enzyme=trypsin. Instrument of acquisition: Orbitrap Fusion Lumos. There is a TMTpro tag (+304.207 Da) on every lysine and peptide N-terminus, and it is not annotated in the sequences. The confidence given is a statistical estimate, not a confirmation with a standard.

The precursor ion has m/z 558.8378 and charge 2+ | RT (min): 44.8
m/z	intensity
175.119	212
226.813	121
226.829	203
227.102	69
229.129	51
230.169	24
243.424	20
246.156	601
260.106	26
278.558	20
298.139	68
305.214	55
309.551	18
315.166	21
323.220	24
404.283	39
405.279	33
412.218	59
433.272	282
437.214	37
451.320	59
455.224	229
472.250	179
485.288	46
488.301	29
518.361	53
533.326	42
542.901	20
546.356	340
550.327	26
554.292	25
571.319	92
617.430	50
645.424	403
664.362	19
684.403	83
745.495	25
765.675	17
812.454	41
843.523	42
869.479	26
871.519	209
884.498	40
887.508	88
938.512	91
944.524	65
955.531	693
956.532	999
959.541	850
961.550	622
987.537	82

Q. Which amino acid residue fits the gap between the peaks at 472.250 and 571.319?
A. Here the gap is 99.069, a match for valine (V) with its residue mass of 99.068.

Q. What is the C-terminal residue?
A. Arginine, R.

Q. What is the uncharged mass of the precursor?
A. 1115.661 Da, found by subtracting 1.00728 from the m/z and multiplying the difference by 2.

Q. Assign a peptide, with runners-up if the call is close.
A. QIVPEAR
Match probability: 95%

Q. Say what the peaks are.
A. 175.119 is y1, 246.156 is y2, 472.250 is y4, 571.319 is y5, 684.403 is y6, 433.272 is b1, 546.356 is b2, 645.424 is b3, 871.519 is b5, 229.129 is y2-NH3, 455.224 is y4-NH3, 554.292 is y5-NH3, 405.279 is a1, 518.361 is a2, 617.430 is a3, 843.523 is a5, 550.327 is prec-NH3(2+), 298.139 is int(PEA), 305.214 is tag ion

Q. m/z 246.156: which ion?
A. The ion y2 gives the peak at m/z 246.156; it corresponds to the last 2 residues (AR), charge 1+.

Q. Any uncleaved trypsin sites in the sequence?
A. No.

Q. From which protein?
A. Transcription-repair-coupling factor (mfd, Q6MGN1), residues 865 to 871.

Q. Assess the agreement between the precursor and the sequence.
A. m/z calculated: 558.8385. Resulting error: -1.2 ppm.